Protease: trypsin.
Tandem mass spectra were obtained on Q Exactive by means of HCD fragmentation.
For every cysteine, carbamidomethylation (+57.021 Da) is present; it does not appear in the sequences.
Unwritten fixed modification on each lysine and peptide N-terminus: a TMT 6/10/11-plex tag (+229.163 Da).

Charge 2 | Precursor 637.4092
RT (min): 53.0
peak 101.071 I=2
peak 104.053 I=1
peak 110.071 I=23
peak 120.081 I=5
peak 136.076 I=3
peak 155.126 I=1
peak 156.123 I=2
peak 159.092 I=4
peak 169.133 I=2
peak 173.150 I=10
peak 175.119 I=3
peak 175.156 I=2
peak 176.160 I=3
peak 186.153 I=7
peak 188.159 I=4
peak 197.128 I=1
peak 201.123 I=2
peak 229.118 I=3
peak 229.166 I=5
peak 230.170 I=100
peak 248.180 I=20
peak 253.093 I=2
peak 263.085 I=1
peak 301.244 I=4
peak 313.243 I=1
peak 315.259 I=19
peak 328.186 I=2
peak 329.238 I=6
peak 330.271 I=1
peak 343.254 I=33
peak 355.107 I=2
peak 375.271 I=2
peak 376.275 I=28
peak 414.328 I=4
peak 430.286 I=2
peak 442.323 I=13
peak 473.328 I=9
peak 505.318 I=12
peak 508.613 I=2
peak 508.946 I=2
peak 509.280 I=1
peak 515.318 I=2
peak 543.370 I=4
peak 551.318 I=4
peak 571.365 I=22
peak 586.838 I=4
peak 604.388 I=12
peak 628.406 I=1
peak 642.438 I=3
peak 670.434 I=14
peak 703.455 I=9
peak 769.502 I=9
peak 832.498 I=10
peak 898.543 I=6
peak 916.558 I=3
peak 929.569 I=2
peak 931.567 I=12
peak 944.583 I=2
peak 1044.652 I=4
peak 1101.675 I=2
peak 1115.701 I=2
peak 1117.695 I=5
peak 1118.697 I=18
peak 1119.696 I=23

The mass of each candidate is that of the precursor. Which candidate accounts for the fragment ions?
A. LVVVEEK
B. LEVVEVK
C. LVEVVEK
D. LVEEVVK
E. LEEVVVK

Answer: C

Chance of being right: 99%
Ions assigned: {"tag ion": 230.17, "a1": 315.26, "VEV internal": 328.19, "b1": 343.25, "y1": 376.28, "a2": 414.33, "b2": 442.32, "y2": 505.32, "a3": 543.37, "b3": 571.37, "y3": 604.39, "parent-H2O^2+": 628.41, "a4": 642.44, "b4": 670.43, "y4": 703.46, "b5": 769.50, "y5": 832.50, "b6": 898.54, "y6": 931.57}